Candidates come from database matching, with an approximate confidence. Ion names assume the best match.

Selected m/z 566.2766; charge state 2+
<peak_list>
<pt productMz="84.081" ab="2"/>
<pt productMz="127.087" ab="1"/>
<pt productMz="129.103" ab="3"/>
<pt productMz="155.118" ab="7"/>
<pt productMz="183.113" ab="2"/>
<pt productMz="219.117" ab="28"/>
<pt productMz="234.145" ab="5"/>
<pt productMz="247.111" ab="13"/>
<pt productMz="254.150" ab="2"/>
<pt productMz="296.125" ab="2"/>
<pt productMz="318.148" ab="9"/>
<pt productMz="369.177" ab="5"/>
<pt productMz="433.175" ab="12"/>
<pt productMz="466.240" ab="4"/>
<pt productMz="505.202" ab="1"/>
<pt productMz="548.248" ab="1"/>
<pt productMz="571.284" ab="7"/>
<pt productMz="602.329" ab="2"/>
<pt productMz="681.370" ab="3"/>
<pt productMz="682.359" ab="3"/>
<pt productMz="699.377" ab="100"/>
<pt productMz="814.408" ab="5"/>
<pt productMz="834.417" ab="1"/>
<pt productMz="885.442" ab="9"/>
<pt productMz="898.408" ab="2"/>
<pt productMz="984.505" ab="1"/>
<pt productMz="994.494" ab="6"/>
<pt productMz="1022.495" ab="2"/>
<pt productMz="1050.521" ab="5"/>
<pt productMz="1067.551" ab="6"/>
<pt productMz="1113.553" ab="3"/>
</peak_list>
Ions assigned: immonium K-NH3 at 84.081, y1-H2O at 129.103, b2-CH4SO at 183.113, a2 at 219.117, y2 at 234.145, b2 at 247.111, b3-CH4SO at 254.150, b3 at 318.148, b4-CH4SO at 369.177, b4 at 433.175, int. DPPR at 466.240, y5 at 602.329, y6-H2O at 681.370, y6 at 699.377, y7 at 814.408, b8-CH4SO at 834.417, y8 at 885.442, b8 at 898.408, y9 at 984.505
Peptide candidates: {"M(ox)VADPPRDSK": 0.99}
Share of listed intensity explained: 83% | Bonds covered: 6 of 9 | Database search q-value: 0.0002 | Protein match: Neutral amino acid transporter B(0) (SLC1A5, Q15758) | Organism: Homo sapiens

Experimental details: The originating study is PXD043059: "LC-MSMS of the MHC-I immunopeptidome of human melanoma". In terms of species, the sample is from Homo sapiens. Recorded for this sample: extract: MHC class I immunoprecipitated peptides. The analysis was done without digesting the sample with a protease. The mass spectrometer was orbitrap.